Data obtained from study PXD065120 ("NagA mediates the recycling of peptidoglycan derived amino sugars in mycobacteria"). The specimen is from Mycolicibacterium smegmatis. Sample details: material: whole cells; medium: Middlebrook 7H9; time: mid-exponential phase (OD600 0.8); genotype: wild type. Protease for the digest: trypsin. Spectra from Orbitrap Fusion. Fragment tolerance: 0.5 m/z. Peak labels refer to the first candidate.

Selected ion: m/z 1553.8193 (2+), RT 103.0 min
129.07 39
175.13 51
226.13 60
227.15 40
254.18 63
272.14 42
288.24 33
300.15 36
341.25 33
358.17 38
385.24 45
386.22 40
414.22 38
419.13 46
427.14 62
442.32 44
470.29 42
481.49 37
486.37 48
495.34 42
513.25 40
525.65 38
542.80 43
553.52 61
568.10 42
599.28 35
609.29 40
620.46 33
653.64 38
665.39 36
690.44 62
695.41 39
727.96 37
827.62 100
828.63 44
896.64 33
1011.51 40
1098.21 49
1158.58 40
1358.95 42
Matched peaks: 175.13 is y1 +R | 288.24 is y2 +L | 419.13 is y3 +M | 690.44 is y6 +ATV | 272.14 is b3 +IGT | 385.24 is b4 +L | 896.64 is b10 | 254.18 is b3-H2O | 665.39 is b8-H2O | 470.29 is a5
Leading candidate: IGTLLGGANVNILAAQLSQDASGDHATVMLR 90%
Chemical formula: C132H224N40O44S; Theoretical neutral mass: 3105.6241 Da; Matched intensity: 26%; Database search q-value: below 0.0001; Protein's organism: Mycolicibacterium smegmatis; Precursor neutral mass: 3105.624 Da; Stretches of unproven order: I1-T3, L5-V10, N11-H25, A26-V28